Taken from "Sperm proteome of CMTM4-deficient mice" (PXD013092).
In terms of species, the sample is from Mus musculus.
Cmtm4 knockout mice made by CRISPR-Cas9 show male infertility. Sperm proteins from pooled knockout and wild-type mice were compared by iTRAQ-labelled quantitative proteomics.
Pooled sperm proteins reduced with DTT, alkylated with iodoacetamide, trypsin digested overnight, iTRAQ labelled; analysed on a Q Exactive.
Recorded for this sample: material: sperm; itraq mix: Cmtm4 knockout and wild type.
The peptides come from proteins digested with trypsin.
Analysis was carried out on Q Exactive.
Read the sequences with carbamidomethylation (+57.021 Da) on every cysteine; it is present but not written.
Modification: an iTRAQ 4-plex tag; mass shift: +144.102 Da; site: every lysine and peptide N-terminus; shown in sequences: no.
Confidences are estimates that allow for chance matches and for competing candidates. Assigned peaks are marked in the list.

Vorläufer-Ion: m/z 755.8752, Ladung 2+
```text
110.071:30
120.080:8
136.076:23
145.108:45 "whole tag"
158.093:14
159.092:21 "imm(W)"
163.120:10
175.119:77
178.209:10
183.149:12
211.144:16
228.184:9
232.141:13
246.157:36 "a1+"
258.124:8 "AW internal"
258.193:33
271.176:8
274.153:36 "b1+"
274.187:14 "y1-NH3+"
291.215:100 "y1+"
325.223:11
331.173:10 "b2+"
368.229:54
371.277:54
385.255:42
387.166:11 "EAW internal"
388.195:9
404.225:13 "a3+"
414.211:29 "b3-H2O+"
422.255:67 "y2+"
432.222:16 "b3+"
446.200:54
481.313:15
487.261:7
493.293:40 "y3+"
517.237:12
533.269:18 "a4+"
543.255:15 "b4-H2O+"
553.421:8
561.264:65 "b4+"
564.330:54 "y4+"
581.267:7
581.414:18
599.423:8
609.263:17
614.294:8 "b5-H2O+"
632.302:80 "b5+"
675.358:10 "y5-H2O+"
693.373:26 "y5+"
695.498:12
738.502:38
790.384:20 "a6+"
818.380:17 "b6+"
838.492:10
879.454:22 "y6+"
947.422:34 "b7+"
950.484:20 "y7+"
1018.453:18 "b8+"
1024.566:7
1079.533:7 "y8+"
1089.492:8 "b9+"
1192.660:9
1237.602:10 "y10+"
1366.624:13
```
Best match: EGTEAWEAAMK [near certain]
Mods: only the fixed ones | Molecular formula: C60[13C]6H103N15[15N]2O21S | Monoisotopic mass: 1509.7377 Da | Explained intensity: 57% | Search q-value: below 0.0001 | Protein match: Cytoplasmic dynein 1 heavy chain 1 (Dync1h1, Q9JHU4) | Position in protein: 539-549 | Protein's organism: Mus musculus | Stretches of unproven order: none